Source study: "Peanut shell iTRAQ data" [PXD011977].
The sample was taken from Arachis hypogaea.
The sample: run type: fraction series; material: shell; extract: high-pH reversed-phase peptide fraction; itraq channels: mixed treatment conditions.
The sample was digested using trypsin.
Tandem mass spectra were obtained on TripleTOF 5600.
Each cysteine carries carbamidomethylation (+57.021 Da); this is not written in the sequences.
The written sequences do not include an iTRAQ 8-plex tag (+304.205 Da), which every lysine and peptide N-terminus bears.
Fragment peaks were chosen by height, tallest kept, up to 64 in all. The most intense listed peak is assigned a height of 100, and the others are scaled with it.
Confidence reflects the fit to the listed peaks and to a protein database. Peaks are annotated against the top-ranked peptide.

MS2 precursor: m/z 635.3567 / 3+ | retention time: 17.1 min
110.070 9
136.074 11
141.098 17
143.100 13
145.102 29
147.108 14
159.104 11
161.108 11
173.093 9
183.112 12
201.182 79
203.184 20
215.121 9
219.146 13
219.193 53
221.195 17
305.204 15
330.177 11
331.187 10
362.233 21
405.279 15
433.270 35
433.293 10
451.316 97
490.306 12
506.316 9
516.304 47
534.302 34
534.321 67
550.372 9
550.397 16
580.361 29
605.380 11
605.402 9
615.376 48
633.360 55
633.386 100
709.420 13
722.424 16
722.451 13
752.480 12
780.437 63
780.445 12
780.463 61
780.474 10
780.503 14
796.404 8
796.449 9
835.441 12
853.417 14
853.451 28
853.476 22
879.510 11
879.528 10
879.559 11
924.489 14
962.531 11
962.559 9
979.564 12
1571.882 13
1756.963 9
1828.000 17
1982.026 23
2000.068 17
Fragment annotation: y1 +K (451.316) | y2 +E (580.361) | y5 +GSE (853.451) | y6 +A (924.489) | b1 +G (362.233) | b2 +A (433.270) | b3 +T (534.321) | b4 +V (633.386) | b5 +F (780.463) | b6 +V (879.528) | y5-H2O (835.441) | b3-H2O (516.304) | b4-H2O (615.376) | b7-H2O (962.559) | a2 (405.279) | a3 (506.316) | internal AT (173.093)
Likeliest peptide: GATVFVTAGSEEK 0.99
Formula: C70[13C]14H138N20[15N]2O27; Calculated mass: 1903.0512 Da; Taxon: Arachis hypogaea; Precursor neutral mass: 1903.048 Da; Stretches of unproven order: G9-E11